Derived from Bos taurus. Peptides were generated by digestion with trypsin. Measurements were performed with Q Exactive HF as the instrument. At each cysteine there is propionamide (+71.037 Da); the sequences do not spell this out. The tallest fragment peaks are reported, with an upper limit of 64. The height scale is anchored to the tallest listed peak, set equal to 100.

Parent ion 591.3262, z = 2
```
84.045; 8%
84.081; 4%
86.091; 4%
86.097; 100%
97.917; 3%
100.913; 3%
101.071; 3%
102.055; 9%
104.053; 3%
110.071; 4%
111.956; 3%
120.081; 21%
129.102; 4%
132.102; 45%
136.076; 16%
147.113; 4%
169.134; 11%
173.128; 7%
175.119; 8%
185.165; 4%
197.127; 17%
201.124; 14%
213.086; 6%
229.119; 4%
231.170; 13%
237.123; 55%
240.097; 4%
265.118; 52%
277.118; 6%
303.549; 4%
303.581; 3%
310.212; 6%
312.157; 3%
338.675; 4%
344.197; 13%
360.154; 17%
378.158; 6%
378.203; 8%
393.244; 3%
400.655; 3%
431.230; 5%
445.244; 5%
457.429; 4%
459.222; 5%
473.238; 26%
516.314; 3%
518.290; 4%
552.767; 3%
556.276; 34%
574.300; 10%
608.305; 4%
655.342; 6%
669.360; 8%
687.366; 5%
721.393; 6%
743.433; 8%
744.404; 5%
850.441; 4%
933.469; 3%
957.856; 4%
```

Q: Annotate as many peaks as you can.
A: 132.102: y1+ +I | 231.170: y2+ +V | 265.118: b2+ +TY | 378.203: b3+ +L | 721.393: b6+ +PVF | 850.441: b7+ +E | 933.469: b8-H2O+ | 237.123: a2+ | 169.134: int(PV-CO) | 173.128: int(TV-CO) | 197.127: int(PV) | 201.124: int(TV) | 277.118: int(FE) | 310.212: int(LPV) | 344.197: int(PVF) | 473.238: int(PVFE) | 84.045: imm E-H2O | 86.097: imm L/I | 102.055: imm E | 120.081: imm F | 136.076: imm Y

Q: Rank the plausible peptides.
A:
* TYLPVFETVI	near certain

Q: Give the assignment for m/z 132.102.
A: m/z 132.102: y1+, the last residue (I), charge 1+.

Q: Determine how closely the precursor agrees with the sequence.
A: Theoretical m/z 591.3263; mass error -0.1 ppm.